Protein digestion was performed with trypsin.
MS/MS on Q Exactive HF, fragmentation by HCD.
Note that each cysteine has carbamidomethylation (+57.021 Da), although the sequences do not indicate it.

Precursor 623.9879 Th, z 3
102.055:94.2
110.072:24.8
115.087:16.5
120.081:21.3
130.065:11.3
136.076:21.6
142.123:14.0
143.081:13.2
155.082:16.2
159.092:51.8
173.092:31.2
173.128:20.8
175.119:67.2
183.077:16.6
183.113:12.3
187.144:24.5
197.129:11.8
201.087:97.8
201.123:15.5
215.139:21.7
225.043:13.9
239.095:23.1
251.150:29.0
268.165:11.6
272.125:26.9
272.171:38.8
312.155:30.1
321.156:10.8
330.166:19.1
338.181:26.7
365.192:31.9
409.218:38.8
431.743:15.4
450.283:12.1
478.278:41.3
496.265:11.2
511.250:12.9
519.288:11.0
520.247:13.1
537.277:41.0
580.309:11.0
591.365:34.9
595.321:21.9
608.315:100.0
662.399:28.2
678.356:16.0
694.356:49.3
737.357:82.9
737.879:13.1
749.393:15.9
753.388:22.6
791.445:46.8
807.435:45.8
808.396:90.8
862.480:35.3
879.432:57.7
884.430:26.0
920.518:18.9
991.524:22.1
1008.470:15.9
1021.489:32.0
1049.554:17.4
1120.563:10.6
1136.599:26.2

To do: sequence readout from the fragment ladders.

Neutral precursor mass: 1868.942 Da, from m/z 623.9879 at charge 3+.

y ladder, starting at 19.018 for water plus a proton, read from the C-terminus:
y1 175.119: +156.101 = R
y2 338.181: +163.062 = Y
y3 409.218: +71.037 = A
y4 537.277: +128.059 = Q
y5 608.315: +71.038 = A
y6 737.357: +129.042 = E
y7 808.396: +71.039 = A
y8 879.432: +71.036 = A
y9 1008.470: +129.038 = E
Last y ion to whole peptide (MH+): 861.48 = an unread stretch

b series, read from the N-terminus, starting from a proton (1.007):
b2 251.150: +250.143 = a gap that could be H + L/I
b3 365.192: +114.042 = N
b4 478.278: +113.086 = L/I
b5 591.365: +113.087 = L/I
b6 662.399: +71.034 = A
b7 791.445: +129.046 = E
b8 862.480: +71.035 = A
b9 991.524: +129.044 = E

Reading, N- to C-terminus: <250.143>NLLAEAEAAEAQAYR (unresolved stretches are given as masses). Mass does not tell L from I, so L stands for either.

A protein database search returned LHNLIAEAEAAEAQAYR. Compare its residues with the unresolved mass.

LH accounts for the 250.143 gap (calc. 250.143).
The whole peptide comes to 1868.938 Da, against 1868.942 measured.

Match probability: 0.99
Labelled peaks:
ion	m/z
imm E	102.055
imm H	110.072
int AA-CO	115.087
imm Y	136.076
int AA	143.081
int AE-CO	173.092
y1	175.119
int AE-H2O	183.077
int AE	201.087
b2	251.150
int AEA	272.125
y2-NH3	321.156
y2	338.181
b3	365.192
y3	409.218
b8++	431.743
a4	450.283
b4	478.278
b9++	496.265
y4-NH3	520.247
y4	537.277
b5	591.365
y5	608.315
b6	662.399
y6	737.357
y14++	753.388
b7	791.445
y7	808.396
b8	862.480
y8	879.432
b9	991.524
y9	1008.470